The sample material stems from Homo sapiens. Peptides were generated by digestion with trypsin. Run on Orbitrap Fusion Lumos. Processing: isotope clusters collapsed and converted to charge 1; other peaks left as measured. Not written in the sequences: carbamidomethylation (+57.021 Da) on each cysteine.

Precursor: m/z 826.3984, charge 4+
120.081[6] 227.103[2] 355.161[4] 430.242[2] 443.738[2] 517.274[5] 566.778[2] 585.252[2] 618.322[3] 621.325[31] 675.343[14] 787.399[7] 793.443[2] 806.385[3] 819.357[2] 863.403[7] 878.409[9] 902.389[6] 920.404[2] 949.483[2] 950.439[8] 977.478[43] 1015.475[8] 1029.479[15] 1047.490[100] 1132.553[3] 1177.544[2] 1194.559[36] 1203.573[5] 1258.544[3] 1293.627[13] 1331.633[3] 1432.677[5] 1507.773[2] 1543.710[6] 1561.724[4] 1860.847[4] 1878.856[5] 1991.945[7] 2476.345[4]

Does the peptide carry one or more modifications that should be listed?
No modifications to list.

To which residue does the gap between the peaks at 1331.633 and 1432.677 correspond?
Gap 101.044: threonine (T), residue mass 101.048.

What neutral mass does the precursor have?
With 1.00728 as the proton mass, (m/z − 1.00728) × 4 = 3301.564 Da.

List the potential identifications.
TPEPPVPCVPEQTEYATIVFPSGMGTSSPAR
Confidence in the match: 0.98

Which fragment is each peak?
Imm-F = 120.081; int(PE) = 227.103; int(PEQ) = 355.161; y(4) = 430.242; y(5) = 517.274; int(PEQTE) = 585.252; y(6) = 618.322; b(6) = 621.325; y(7) = 675.343; y(8) = 806.385; y(9) = 863.403; b(8) = 878.409; a(9) = 949.483; y(10) = 950.439; b(9) = 977.478; y(11)-H2O = 1029.479; y(11) = 1047.490; y(12) = 1194.559; b(11) = 1203.573; y(13) = 1293.627; b(12) = 1331.633; b(13) = 1432.677; y(15) = 1507.773; b(14)-H2O = 1543.710; b(14) = 1561.724; b(17)-H2O = 1878.856; b(18)-H2O = 1991.945

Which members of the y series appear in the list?
y4, y5, y6, y7, y8, y9, y10, y11, y12, y13 and y15.

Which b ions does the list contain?
b6, b8, b9, b11, b12, b13 and b14.